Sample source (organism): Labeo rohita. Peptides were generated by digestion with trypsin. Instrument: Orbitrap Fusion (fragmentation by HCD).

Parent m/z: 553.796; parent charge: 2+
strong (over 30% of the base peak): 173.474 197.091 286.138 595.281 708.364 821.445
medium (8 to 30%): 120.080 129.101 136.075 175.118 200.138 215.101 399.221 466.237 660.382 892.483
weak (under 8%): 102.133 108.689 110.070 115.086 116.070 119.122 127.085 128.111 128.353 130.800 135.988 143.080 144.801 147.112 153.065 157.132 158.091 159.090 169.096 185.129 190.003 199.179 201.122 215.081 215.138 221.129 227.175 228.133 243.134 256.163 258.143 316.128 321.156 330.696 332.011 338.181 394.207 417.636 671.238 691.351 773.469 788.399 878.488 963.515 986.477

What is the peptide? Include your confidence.
[+42.0106]-TAALLEQYR
Certainty: almost certain, 99%

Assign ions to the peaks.
175.118  y1
338.181  y2
466.237  y3
595.281  y4
708.364  y5
821.445  y6
892.483  y7
963.515  y8
215.101  b2
286.138  b3
399.221  b4
158.091  y1-NH3
321.156  y2-NH3
197.091  b2-H2O
116.070  a1
258.143  a3
115.086  int(AA-CO)
143.080  int(AA)
157.132  int(AL-CO)
185.129  int(AL)
199.179  int(LL-CO)
215.138  int(LE-CO)
227.175  int(LL)
243.134  int(LE)
256.163  int(AAL)
136.075  imm. Y

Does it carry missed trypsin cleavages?
There are none.

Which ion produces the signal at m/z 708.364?
The ion y5 gives the peak at m/z 708.364; it corresponds to the last 5 residues (LEQYR), charge 1+.